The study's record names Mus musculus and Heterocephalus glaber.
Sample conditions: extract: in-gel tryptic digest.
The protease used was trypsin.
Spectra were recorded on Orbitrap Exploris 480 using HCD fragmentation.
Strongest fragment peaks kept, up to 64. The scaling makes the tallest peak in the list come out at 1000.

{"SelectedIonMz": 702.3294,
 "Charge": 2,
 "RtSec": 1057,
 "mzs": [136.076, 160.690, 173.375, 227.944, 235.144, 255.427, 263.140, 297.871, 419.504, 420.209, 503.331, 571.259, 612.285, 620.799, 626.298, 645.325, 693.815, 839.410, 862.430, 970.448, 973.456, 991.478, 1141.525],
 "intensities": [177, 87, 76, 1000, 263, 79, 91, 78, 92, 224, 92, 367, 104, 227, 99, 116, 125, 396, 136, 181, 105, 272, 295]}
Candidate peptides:
  YVGNMHGNEAVGR (prob. 90%)
Chemical formula: C58H90N20O19S | Calculated mass: 1402.6412 Da | Mass error: +2.2 ppm | Explained intensity: 55% | Neutral mass: 1402.644 Da | Order not shown by the fragments: G3-N4, H6-G7, N8-R13
Explained peaks: 136.076: imm Y, 235.144: a2, 263.140: b2, 420.209: y8^2, 571.259: y11^2, 612.285: y12-17^2, 620.799: y12^2, 645.325: y6, 693.815: precursor-17^2, 839.410: y8, 970.448: y9, 1141.525: y11